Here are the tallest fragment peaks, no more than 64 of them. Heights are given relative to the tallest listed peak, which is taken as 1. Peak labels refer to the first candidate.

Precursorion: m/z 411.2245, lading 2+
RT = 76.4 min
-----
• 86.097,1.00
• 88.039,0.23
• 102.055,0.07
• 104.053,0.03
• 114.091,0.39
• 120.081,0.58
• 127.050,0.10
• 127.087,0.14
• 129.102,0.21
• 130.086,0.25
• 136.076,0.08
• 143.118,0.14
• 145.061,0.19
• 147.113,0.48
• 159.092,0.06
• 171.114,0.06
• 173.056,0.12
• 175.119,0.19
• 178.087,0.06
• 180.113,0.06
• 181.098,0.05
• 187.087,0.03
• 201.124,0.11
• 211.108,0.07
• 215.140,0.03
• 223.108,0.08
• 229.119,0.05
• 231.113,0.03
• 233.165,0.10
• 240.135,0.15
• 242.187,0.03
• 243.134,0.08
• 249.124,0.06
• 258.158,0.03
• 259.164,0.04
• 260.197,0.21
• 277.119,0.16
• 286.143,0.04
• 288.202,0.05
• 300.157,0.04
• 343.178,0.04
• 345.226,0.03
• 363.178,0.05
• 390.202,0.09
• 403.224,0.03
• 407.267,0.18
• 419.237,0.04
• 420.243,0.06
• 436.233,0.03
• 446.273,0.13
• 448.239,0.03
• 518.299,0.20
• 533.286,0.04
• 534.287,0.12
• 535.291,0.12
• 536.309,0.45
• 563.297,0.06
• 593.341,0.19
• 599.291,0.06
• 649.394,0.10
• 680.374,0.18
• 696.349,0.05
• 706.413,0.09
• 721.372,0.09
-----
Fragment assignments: 86.10 -> imm(L/I), 120.08 -> imm(F), 147.11 -> y(1), 536.31 -> y(4), 130.09 -> y(1)-NH3, 88.04 -> a(1), 260.20 -> y(2), 129.10 -> y(1)-H2O, 518.30 -> y(4)-H2O, 145.06 -> a(2), 407.27 -> y(3), 277.12 -> internal EF, 143.12 -> internal GL-CO, 173.06 -> b(2), 649.39 -> y(5), 706.41 -> y(6), 390.20 -> internal LEF, 243.13 -> internal LE, 102.06 -> imm(E), 171.11 -> internal GL, 249.12 -> internal EF-CO, 300.16 -> internal GLE, 286.14 -> b(3), 242.19 -> y(2)-H2O, 215.14 -> internal LE-CO
Proposed sequence: DGLEFIK
Confidence: very strong, 99%
Other contenders: -
PTMs: none | Theoretical neutral mass: 820.4331 Da | Mass error: +1.7 ppm | Explained intensity: 61% | From protein: Takeout-like protein (101743962, A0A2K8GME7)

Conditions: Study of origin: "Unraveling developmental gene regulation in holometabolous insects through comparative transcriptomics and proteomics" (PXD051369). Organism(s): Bombyx mori. The sample: material: whole animal; time: pupa, day 3 post-pupation; stage: pupa. The digestion used trypsin. Which instrument and fragmentation? Orbitrap Exploris 480 and HCD.